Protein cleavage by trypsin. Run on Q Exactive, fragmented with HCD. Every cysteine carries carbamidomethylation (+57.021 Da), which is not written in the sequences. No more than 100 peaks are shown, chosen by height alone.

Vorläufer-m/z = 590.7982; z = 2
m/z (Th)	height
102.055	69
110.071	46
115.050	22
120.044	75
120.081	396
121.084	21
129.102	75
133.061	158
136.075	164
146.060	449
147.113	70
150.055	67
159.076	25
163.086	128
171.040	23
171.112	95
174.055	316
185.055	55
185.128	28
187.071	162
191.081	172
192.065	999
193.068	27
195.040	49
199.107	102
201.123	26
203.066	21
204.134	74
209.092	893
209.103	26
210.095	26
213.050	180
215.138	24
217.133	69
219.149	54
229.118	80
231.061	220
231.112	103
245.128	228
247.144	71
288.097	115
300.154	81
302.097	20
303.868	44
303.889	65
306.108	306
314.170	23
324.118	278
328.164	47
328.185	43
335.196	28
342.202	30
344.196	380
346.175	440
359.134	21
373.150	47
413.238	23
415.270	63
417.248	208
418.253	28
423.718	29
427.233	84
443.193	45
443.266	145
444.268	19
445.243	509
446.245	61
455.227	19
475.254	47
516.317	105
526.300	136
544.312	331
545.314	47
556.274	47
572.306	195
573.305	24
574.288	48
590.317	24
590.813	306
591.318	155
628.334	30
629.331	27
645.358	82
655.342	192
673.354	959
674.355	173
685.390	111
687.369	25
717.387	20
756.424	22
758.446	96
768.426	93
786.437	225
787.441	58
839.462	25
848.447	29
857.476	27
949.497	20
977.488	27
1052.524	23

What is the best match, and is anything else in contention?
TPFVVEIADW[Trp->Kynurenin], 0.90

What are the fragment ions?
673.35 -> b6, 209.09 -> y1, 445.24 -> b4, 346.18 -> b3, 120.08 -> immonium F, 344.20 -> internal PFV, 544.31 -> b5, 306.11 -> y2-18, 324.12 -> y2, 245.13 -> internal PF, 786.44 -> b7, 417.25 -> a4, 572.31 -> internal PFVVE, 655.34 -> b6-18, 674.36 -> b6 13C, 191.08 -> y1-18, 187.07 -> internal AD, 443.27 -> internal PFVV, 526.30 -> b5-18, 685.39 -> internal PFVVEI, 516.32 -> a5, 199.11 -> b2, 758.45 -> a7, 171.11 -> a2, 768.43 -> b7-18, 427.23 -> b4-18, 645.36 -> a6, 300.15 -> internal IAD, 229.12 -> internal VE, 247.14 -> internal FV, 102.06 -> immonium E, 217.13 -> internal PF-28, 446.25 -> b4 13C, 787.44 -> b7 13C, 219.15 -> internal FV-28, 545.31 -> b5 13C, 475.25 -> internal FVVE, 328.16 -> b3-18, 328.19 -> internal VVE, 342.20 -> internal VEI, 185.13 -> internal IA, 418.25 -> a4 13C, 857.48 -> b8, 201.12 -> internal VE-28, 210.10 -> y1 13C, 159.08 -> internal AD-28, 839.46 -> b8-18, 573.31 -> internal PFVVE 13C, 413.24 -> internal VEIA, 314.17 -> internal EIA, 121.08 -> immonium F 13C, 444.27 -> internal PFVV 13C

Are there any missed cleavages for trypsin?
No site was missed.

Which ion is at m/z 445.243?
m/z 445.243 is assigned as b4, that is, the first 4 residues (TPFV), charge 1+.

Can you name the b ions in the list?
b2, b3, b4, b5, b6, b7 and b8.

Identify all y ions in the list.
y1 and y2.